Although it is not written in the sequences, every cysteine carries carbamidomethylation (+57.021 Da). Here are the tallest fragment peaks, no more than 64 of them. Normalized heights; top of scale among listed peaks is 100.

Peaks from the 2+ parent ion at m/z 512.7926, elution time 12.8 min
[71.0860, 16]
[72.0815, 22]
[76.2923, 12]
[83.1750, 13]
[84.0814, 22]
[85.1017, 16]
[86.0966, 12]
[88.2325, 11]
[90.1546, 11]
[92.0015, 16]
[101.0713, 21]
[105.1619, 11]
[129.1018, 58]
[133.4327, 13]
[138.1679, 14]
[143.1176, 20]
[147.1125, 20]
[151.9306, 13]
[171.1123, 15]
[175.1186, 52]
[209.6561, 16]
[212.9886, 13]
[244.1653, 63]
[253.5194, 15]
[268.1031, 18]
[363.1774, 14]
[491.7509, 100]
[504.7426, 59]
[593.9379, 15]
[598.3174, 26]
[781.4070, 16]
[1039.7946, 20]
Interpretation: VAQKPQEPK 0.98
Mods: none; Molecular formula: C45H77N13O14; Precursor mass error: -0.6 ppm; Backbone bonds with an ion: 4 of 8; Neutral mass: 1023.571 Da; Order taken from the database: V1-A2, Q3-K4, P5-E7
Ion assignments:
- 72.0815: Imm-V
- 84.0814: Imm-K-NH3
- 101.0713: Imm-Q
- 129.1018: y1-H2O+
- 143.1176: a2+
- 147.1125: y1+
- 171.1123: b2+
- 244.1653: y2+
- 598.3174: y5+

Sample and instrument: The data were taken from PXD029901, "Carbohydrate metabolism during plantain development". The material is from Musa AAB Group. The protease used was trypsin. Instrument: Q Exactive.